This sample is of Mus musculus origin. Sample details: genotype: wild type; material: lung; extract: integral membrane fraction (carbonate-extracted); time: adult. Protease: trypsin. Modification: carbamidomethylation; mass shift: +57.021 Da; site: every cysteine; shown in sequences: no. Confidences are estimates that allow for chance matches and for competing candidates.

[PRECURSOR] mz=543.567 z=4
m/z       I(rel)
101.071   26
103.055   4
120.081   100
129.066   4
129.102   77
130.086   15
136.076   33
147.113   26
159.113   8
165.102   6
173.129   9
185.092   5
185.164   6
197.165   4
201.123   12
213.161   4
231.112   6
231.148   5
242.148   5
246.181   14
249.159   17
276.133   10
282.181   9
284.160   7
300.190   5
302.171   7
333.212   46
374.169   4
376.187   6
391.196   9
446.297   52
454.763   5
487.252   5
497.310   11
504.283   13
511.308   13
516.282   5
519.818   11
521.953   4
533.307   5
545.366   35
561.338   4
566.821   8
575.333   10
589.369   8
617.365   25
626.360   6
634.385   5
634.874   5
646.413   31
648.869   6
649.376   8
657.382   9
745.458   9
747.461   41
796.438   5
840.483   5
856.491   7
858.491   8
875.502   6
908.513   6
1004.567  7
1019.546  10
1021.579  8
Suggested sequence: KFDLLKYIQFQTTVISVK (confident)
PTMs: none
Calculated mass: 2170.2402 Da
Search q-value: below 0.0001
Organism: Mus musculus
Observed mass: 2170.239 Da
Peaks accounted for: imm. Q 101.071 | imm. F 120.081 | y_1-H2O 129.102 | y_1-NH3 130.086 | imm. Y 136.076 | y_1 147.113 | internal TV-CO 173.129 | internal VI-CO 185.164 | internal TV 201.123 | internal VI 213.161 | internal IQ 242.148 | y_2 246.181 | b_6+++ 249.159 | internal QF 276.133 | internal VIS-H2O 282.181 | internal TTV-H2O 284.160 | internal VIS 300.190 | internal TTV 302.171 | y_3 333.212 | b_3-NH3 374.169 | internal FDL 376.187 | b_3 391.196 | y_4 446.297 | b_7++ 454.763 | b_4-NH3 487.252 | b_4 504.283 | b_8++ 511.308 | internal KYIQ 533.307 | y_5 545.366 | b_9-NH3++ 566.821 | b_9++ 575.333 | a_5 589.369 | b_5 617.365 | y_6 646.413 | b_10++ 648.869 | b_10++ isotope 649.376 | b_6 745.458 | y_7 747.461 | y_8-NH3 858.491 | b_7 908.513 | b_8-NH3 1004.567